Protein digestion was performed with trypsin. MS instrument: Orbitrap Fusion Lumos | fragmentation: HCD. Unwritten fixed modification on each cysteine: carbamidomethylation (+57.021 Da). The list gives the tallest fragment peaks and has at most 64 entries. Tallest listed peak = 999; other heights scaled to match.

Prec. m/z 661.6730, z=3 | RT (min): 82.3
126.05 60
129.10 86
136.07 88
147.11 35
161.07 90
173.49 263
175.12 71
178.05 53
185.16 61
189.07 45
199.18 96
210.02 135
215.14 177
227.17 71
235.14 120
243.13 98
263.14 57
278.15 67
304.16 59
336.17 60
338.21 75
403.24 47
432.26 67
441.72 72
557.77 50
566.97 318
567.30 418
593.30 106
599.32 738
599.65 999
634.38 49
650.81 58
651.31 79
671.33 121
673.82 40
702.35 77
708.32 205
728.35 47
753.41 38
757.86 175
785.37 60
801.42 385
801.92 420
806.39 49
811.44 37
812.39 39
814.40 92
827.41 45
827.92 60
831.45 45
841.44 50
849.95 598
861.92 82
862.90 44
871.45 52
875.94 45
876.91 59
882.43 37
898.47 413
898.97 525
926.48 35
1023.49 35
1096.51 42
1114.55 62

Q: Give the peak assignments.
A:
y1	175.12
a2	215.14
b2	243.13
y2	304.16
b3-H2O	338.21
y3	432.26
y9++	557.77
y10++	593.30
y11++	650.81
y11++ M+1	651.31
y12++	708.32
y13++	757.86
y6	811.44
y14++	814.40
y15-H2O++	861.92
y7	926.48
y9	1114.55

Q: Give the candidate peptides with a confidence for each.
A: EIILVDDASTDEHLKER - 0.99

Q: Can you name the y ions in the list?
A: y1, y2, y3, y6, y7, y9, y10, y11, y12, y13 and y14.

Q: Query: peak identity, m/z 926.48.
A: Assignment for m/z 926.48: y7, i.e. the last 7 residues (DEHLKER), charge 1+.

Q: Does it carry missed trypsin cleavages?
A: Missed cleavage count: 1; located after K15.

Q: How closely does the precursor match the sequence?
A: The m/z should be 661.6725 in theory, so the error is +0.8 ppm.